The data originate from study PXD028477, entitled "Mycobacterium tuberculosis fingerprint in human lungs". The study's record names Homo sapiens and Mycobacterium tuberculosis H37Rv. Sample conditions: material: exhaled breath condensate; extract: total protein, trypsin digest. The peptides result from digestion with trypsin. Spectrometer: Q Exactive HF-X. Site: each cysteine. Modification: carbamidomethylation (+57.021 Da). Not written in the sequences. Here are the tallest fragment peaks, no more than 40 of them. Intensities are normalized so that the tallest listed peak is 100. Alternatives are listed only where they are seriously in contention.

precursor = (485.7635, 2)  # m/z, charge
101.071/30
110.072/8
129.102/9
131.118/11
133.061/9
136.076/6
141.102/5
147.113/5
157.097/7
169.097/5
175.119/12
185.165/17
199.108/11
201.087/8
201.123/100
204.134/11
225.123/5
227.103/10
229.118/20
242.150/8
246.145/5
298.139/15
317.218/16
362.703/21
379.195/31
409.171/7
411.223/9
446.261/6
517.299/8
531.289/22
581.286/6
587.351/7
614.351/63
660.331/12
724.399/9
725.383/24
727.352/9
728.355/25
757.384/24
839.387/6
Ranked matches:
1) DIQPAELGK (confidence 0.99)
Modifications: none
Molecular formula: C42H71N11O15
Calculated monoisotopic mass: 969.5131 Da
Error: -0.7 ppm
Share of listed intensity explained: 60%
Bonds covered: 7 of 8
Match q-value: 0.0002
Protein: Possible conserved membrane or secreted protein (Rv2969c, O33272)
Taxon: Mycobacterium tuberculosis
Observed mass: 969.512 Da
Residues whose order the peaks leave open: D1-I2
What each peak is: Q immonium 101.071; y(1)-H2O 129.102; internal-PA-CO 141.102; y(1) 147.113; internal-PA 169.097; internal-AE 201.087; a(2) 201.123; y(2) 204.134; b(2) 229.118; internal-IQ 242.150; internal-PAE 298.139; y(3) 317.218; y(7)-H2O^2 362.703; internal-PAEL 411.223; y(4) 446.261; y(5) 517.299; y(6) 614.351; y(7)-H2O 724.399; y(7)-NH3 725.383